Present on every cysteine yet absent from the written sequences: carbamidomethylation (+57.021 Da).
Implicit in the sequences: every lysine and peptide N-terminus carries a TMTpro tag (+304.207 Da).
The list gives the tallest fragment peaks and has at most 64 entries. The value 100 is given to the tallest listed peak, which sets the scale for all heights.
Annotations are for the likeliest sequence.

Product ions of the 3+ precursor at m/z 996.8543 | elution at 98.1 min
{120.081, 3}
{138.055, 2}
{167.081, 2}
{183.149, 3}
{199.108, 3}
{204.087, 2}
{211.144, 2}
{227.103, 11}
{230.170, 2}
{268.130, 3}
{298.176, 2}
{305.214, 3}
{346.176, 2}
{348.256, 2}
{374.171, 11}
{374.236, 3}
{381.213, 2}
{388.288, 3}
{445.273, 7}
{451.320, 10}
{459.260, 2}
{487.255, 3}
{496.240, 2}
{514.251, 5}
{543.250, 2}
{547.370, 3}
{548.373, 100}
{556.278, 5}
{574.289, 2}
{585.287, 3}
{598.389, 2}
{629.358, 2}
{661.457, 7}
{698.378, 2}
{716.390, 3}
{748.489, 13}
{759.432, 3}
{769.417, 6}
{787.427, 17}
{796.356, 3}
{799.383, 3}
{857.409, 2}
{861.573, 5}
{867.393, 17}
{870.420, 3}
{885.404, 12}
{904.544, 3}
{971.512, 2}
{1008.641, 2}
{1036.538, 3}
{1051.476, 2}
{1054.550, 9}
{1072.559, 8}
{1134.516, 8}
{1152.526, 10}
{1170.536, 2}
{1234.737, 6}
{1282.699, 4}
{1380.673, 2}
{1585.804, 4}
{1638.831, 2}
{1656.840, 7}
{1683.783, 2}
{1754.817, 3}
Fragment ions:
Imm-F 120.081
int PL-CO 183.149
int TP 199.108
int PL 211.144
int PE 227.103
int PLS 298.176
intact tag 305.214
int PEF 374.171
b2-H3PO4 445.273
y1 451.320
int PEFL 487.255
int PLSTD 514.251
b2 543.250
y2 548.373
int PEFLS 574.289
int PLSTDA 585.287
b4-H3PO4 629.358
y3 661.457
b5-H3PO4 716.390
y4 748.489
b6-H3PO4 787.427
b5-H2O 796.356
a6 857.409
y5 861.573
b6-H2O 867.393
b6 885.404
b8-H3PO4 971.512
y6 1008.641
b8-H2O 1051.476
b9-H3PO4 1072.559
b9-H2O 1152.526
b9 1170.536
y8 1234.737
b11-H3PO4 1282.699
b11 1380.673
b14-H3PO4 1585.804
b15-H3PO4 1656.840
b14 1683.783
b15 1754.817
Top candidate: S(ph)APSSAPSTPLSTDAPEFLSIPK
Posterior probability: 95%
Chemical formula: C118[13C]14H213N26[15N]4O45P | Error: +0.7 ppm

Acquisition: The sample derives from Rattus norvegicus. Sample conditions: material: hippocampus; time: aged (70 weeks old at start); tmt mix: ethanol gavage and water gavage rats; fraction: 21. Peptides were generated by digestion with trypsin. Data acquired on Q Exactive HF.